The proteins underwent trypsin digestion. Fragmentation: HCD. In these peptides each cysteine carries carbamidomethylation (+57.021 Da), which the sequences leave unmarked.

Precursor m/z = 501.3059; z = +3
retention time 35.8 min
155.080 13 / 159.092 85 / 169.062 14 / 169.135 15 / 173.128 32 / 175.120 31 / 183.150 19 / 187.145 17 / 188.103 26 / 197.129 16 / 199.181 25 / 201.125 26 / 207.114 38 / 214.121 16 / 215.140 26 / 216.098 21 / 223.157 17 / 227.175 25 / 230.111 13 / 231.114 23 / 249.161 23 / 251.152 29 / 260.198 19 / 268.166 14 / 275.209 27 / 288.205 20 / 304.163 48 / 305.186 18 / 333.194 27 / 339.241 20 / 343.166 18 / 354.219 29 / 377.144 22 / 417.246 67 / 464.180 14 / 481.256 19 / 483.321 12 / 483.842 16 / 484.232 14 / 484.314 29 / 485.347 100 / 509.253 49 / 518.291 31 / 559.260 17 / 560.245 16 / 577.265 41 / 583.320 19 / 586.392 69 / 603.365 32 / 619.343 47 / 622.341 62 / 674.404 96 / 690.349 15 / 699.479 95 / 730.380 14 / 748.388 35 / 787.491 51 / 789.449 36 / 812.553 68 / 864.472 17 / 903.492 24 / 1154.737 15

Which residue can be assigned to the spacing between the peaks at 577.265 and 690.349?
The distance between the peaks is 113.084, which fits the residue mass of leucine or isoleucine (L/I), 113.084.

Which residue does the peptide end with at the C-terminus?
The residue is lysine (K).

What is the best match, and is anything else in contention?
ISFDNLIITPIKK - almost certain, 99%

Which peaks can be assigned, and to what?
275.209 (y2), 485.347 (y4), 586.392 (y5), 699.479 (y6), 201.125 (b2), 577.265 (b5), 690.349 (b6), 559.260 (b5-H2O), 173.128 (a2), 339.241 (int. PIK), 377.144 (int. FDN), 464.180 (int. SFDN)

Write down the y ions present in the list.
y2, y4, y5 and y6.

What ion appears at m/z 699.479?
The signal at m/z 699.479 is annotated y6: the last 6 residues (ITPIKK), charge 1+.

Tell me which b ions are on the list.
b2, b5 and b6.

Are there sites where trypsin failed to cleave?
Yes; the enzyme missed 1, after K12.